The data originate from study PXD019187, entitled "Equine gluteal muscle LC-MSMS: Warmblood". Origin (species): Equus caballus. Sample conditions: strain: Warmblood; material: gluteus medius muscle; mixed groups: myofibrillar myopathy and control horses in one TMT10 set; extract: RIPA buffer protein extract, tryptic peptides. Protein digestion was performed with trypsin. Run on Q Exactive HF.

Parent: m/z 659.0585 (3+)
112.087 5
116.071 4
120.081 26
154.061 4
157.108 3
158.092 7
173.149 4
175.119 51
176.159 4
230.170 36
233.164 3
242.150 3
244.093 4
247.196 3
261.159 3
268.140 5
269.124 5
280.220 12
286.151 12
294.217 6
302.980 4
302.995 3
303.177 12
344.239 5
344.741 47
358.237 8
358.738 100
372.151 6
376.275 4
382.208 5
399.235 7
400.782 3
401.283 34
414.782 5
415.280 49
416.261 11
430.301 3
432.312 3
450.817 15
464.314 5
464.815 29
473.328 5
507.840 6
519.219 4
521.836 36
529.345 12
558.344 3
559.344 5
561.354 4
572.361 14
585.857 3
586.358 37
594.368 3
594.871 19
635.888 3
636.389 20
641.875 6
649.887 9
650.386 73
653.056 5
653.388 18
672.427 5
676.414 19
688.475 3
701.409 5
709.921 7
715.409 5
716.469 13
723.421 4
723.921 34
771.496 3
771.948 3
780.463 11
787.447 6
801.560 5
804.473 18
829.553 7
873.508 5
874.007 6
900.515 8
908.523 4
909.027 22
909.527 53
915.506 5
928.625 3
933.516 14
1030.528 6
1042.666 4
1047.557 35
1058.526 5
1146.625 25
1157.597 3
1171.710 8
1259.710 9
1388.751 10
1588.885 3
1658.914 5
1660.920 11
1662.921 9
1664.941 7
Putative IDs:
  (+229.16)-K(+229.16)EIVNEQFLLQR - 99%
PTMs: a TMT 6/10/11-plex tag on the N-terminus and a TMT 6/10/11-plex tag on K1
Molecular formula: C84[13C]8H153N21[15N]2O24
Calculated monoisotopic mass: 1974.1668 Da
Error: -6.6 ppm
Explained intensity: 65%
Bonds covered: 11 of 11
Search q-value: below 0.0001
From protein: Very long-chain specific acyl-CoA dehydrogenase, mitochondrial (ACADVL, A0A3Q2H2J1)
Protein positions: 644-655
Species: Equus caballus
Observed mass: 1974.154 Da
Stretches of unproven order: none
Labelled peaks: [(358.738, "b2++"), (650.386, "b7++"), (175.119, "y1+"), (415.280, "b3++"), (586.358, "b6++"), (521.836, "b5++"), (230.170, "cleaved tag"), (1047.557, "y8+"), (723.921, "b8++"), (464.815, "b4++"), (120.081, "immonium F"), (1146.625, "y9+"), (676.414, "y5+"), (653.388, "precursor-NH3+++"), (804.473, "y6+"), (933.516, "y7+"), (716.469, "b2+"), (529.345, "y4+"), (286.151, "y2-NH3+"), (303.177, "y2+"), (780.463, "b9++"), (416.261, "y3+"), (1388.751, "y11+"), (1259.710, "y10+"), (1171.710, "b6+"), (399.235, "y3-NH3+"), (158.092, "y1-NH3+"), (829.553, "b3+"), (294.217, "b1++"), (641.875, "b7-NH3++"), (1030.528, "y8-NH3+"), (372.151, "internal NEQ"), (787.447, "y6-NH3+"), (915.506, "y7-H2O+"), (112.087, "immonium R-NH3"), (715.409, "b8-NH3++"), (653.056, "precursor-H2O+++"), (801.560, "a3+"), (1042.666, "b5+"), (519.219, "internal NEQF"), (244.093, "internal NE"), (928.625, "b4+"), (242.150, "internal LQ"), (771.948, "b9-NH3++"), (233.164, "internal FL-CO"), (261.159, "internal FL"), (157.108, "y1-H2O+"), (688.475, "a2+")]